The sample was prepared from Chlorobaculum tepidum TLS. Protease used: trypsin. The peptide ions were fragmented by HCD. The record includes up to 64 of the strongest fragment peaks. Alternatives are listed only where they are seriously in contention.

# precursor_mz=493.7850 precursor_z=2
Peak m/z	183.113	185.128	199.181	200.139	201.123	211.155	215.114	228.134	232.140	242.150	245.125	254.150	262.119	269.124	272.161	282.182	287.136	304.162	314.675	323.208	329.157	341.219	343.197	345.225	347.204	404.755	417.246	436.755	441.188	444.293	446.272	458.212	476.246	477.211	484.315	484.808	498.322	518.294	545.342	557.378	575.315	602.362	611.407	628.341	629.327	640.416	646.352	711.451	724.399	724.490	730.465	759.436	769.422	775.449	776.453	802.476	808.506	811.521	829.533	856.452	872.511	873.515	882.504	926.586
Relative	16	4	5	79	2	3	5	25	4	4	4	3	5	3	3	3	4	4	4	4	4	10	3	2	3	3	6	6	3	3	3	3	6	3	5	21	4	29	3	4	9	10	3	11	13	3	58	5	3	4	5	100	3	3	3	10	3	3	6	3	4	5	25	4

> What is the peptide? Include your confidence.
1. NLLQTIER (0.99)

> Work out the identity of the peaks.
200.139 [a2]; 228.134 [b2]; 242.150 [internal LQ]; 287.136 [y2-NH3]; 304.162 [y2]; 314.675 [y5-H2O^2]; 323.208 [b3-H2O]; 341.219 [b3]; 343.197 [internal LQT]; 417.246 [y3]; 518.294 [y4]; 628.341 [y5-H2O]; 629.327 [y5-NH3]; 646.352 [y5]; 759.436 [y6]